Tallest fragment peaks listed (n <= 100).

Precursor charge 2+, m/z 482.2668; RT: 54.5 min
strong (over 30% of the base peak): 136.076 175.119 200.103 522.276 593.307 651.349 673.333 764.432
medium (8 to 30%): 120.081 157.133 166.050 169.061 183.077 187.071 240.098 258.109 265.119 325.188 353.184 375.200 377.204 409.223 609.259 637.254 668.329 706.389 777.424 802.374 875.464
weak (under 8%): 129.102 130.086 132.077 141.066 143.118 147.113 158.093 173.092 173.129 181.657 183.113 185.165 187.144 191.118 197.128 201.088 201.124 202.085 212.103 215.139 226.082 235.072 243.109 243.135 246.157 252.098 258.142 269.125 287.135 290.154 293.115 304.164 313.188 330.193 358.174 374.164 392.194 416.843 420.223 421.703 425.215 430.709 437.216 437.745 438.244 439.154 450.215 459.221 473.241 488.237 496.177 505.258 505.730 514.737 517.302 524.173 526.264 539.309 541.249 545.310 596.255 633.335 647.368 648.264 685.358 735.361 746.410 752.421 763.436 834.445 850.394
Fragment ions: y1 175.119; y2 246.157; y3 409.223; y5 651.349; y6 764.432; b2 200.103; b3 313.188; y1-NH3 158.093; y3-NH3 392.194; y5-H2O 633.335; y7-NH3 875.464; y7-H2O++ 437.745; b2-NH3 183.077; immonium Y 136.076; y7-H2O++ 13C 438.244
Call: AQIEIYAR
Estimated confidence: almost certain, 99%
Molecular formula: C43H70N12O13; Calculated mass: 962.5185 Da; Error: +0.5 ppm; Share of listed intensity explained: 29%; Bond coverage: 5 of 7; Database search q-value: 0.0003; Protein's organism: Mycobacterium tuberculosis; Measured neutral mass: 962.519 Da
Looks chimeric with: EGAIAFAER (2+, m/z 482.25): b2 187.071; b3 258.109; y2 304.164; y3 375.200; y5 593.307; y6 706.389; y7 777.424; y8 834.445

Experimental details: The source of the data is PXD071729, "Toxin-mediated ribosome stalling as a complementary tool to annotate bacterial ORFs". The sample under study is from Mycobacterium tuberculosis H37Rv. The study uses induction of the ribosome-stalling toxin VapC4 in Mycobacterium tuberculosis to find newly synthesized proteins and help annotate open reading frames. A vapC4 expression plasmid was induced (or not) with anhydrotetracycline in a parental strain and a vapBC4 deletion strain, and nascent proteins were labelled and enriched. The proteins underwent trypsin digestion. MS used: Orbitrap Eclipse.